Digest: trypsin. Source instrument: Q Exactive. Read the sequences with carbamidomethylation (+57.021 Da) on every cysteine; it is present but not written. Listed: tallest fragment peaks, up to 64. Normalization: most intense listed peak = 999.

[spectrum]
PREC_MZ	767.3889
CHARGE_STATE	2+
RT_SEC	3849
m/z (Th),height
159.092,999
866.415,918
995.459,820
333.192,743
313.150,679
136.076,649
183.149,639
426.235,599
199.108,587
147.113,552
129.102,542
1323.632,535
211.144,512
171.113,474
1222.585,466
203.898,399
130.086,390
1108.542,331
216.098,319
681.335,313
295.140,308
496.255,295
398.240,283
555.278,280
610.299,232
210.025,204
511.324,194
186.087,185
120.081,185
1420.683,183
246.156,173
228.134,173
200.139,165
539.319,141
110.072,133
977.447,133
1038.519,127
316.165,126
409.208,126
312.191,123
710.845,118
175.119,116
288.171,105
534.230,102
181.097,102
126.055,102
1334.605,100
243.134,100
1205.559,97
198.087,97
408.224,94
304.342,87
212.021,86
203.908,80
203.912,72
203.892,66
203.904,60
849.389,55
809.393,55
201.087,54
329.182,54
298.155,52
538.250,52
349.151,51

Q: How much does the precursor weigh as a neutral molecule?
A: M = (m/z − 1.00728) × 2 = 1532.763 Da.

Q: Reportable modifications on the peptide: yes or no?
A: No, there is none to report.

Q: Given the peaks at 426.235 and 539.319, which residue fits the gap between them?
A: Observed difference: 113.084. Matching residue: leucine or isoleucine (L/I). Residue mass: 113.084.

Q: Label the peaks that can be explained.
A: 147.11 is y1+ +K, 333.19 is y2+ +W, 496.26 is y3+ +Y, 610.30 is y4+ +N, 681.34 is y5+ +A, 809.39 is y6+ +Q, 866.42 is y7+ +G, 995.46 is y8+ +E, 1108.54 is y9+ +L, 1222.59 is y10+ +N, 1323.63 is y11+ +T, 1420.68 is y12+ +P, 710.85 is y12++, 211.14 is b2+ +IP, 312.19 is b3+ +T, 426.24 is b4+ +N, 539.32 is b5+ +L, 1038.52 is b10+, 129.10 is y1-H2O+, 130.09 is y1-NH3+, 316.17 is y2-NH3+, 849.39 is y7-NH3+, 977.45 is y8-H2O+, 1205.56 is y10-NH3+, 408.22 is b4-H2O+, 409.21 is b4-NH3+, 183.15 is a2+, 398.24 is a4+, 511.32 is a5+, 171.11 is int PT-CO, 181.10 is int PT-H2O, 186.09 is int GQ, 198.09 is int TN-H2O, 199.11 is int PT, 200.14 is int NL-CO, 216.10 is int TN, 228.13 is int NL, 243.13 is int LE, 295.14 is int PTN-H2O, 313.15 is int PTN, 329.18 is int TNL, 349.15 is int ANY, 555.28 is int PTNLE, 136.08 is immonium Y, 159.09 is immonium W

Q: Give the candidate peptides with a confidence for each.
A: IPTNLEGQANYWK (99%)